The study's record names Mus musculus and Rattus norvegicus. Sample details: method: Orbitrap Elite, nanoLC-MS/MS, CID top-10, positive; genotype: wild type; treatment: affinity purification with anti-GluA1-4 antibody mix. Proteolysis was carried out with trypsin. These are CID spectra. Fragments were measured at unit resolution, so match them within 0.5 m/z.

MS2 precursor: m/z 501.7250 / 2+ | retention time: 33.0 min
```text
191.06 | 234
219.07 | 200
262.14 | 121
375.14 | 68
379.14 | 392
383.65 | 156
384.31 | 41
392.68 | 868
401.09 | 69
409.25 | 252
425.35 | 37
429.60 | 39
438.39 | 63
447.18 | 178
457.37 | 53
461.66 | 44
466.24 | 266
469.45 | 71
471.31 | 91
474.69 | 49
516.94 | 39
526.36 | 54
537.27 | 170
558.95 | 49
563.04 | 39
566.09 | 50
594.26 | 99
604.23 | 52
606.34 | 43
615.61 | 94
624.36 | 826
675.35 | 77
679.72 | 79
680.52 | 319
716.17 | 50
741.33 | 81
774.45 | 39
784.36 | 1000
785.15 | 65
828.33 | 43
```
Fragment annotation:
y2 +SR	262.14
y3 +F	409.25
y4 +Q	537.27
y5 +S	624.36
y6 +C(cam)	784.36
y6²⁺	392.68
b2 +AF	219.07
b3 +C(cam)	379.14
b4 +S	466.24
b5 +Q	594.26
b6 +F	741.33
b7 +S	828.33
y5-H2O	606.34
y6-H2O²⁺	383.65
a2	191.06
Putative peptide: AFC(cam)SQFSR
ID confidence: almost certain, 99%
Theoretical neutral mass: 1001.4389 Da
Error: -3.4 ppm
Matched intensity: 72%
Bonds covered: 6 of 7
Observed mass: 1001.435 Da
Termini: one end was not made by the enzyme